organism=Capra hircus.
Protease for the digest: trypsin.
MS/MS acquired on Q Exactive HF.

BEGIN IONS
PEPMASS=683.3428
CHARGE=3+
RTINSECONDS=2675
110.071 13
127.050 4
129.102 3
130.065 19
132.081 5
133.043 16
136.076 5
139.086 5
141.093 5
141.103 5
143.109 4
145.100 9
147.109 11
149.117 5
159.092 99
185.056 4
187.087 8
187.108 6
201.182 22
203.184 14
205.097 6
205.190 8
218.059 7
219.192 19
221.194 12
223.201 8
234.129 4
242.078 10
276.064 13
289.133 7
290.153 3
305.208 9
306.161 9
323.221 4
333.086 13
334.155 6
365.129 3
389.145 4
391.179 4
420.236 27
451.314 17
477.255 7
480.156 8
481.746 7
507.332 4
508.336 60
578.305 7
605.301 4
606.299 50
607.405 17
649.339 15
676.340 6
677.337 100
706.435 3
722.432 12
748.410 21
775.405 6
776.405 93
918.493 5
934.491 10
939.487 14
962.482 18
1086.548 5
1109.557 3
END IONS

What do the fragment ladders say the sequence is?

Precursor: m/z 683.3428; charge: 3+; neutral mass: 2047.007 Da.

y series, C-terminal end first, starting from the mass of water plus a proton (19.018):
y1 451.314: +432.296 = K(+304.21)
y2 508.336: +57.022 = G
y3 607.405: +99.069 = V
y4 722.432: +115.027 = D
y6 939.487: +217.055 = a mass that would fit C(+57.02) + G
y7 1086.548: +147.061 = F
MH+ - last y ion: 961.47 = an unread stretch

b ladder (N-terminus first), start = proton (1.007):
b1 420.236: +419.229 = D with the terminal +304.21
b2 477.255: +57.019 = G
b3 606.299: +129.044 = E
b4 677.337: +71.038 = A
b5 776.405: +99.068 = V
b6 962.482: +186.077 = W
b7 1109.557: +147.075 = F

That gives (itraq8)-DGEAVWF[217.055]DVGK(itraq8); these steps do not settle the rest.

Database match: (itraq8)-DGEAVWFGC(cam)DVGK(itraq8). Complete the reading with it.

217.055 = GC(cam) (calculated 217.052)
Whole peptide: calculated 2047.029 Da, measured 2047.007.

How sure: 0.90
Fragment matches: 451.31 is y_1; 508.34 is y_2; 607.41 is y_3; 722.43 is y_4; 939.49 is y_6; 1086.55 is y_7; 420.24 is b_1; 477.26 is b_2; 606.30 is b_3; 677.34 is b_4; 776.41 is b_5; 962.48 is b_6; 1109.56 is b_7; 578.31 is a_3; 649.34 is a_4; 748.41 is a_5; 934.49 is a_6; 205.10 is internal-FG; 218.06 is internal-GC(cam); 276.06 is internal-C(cam)D; 306.16 is internal-WF-CO; 333.09 is internal-GC(cam)D; 334.16 is internal-WF; 365.13 is internal-FGC(cam); 133.04 is imm. C(cam); 159.09 is imm. W; 305.21 is tag ion